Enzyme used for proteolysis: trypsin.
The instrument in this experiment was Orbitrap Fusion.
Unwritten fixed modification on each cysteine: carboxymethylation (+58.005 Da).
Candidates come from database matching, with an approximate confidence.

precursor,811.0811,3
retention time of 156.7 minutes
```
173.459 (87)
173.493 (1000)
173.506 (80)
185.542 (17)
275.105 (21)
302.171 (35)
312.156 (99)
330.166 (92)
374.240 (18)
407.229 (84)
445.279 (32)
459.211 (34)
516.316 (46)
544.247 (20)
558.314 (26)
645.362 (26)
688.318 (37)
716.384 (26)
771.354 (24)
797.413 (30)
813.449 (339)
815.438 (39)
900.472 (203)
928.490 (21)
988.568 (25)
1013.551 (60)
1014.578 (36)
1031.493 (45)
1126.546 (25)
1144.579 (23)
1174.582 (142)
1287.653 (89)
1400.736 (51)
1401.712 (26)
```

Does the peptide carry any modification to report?
Yes, it is modified: acetylation on the N-terminus.

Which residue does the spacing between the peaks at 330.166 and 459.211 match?
The residue mass of glutamate (E) is 129.043, which matches the gap of 129.045.

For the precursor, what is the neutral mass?
2430.221 Da, where the mass equals 3 times (m/z − 1.00728).

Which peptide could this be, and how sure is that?
(ac)-SSIEQTTEILLCLSPAEAANLK - very high

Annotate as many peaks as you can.
y8 813.449, y9 900.472, y11 1174.582, b3-H2O 312.156, b3 330.166, y12 1287.653, y8 2+ 407.229, y10 1013.551, y13 1400.736, y5 516.316, b9 1031.493, b6 688.318, a3 302.171, b4 459.211, y4 445.279, y6 645.362, b7-H2O 771.354, b10 1144.579, int. LC 275.105, y3 374.240

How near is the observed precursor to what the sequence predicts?
m/z (calc) = 811.0806; error = +0.6 ppm.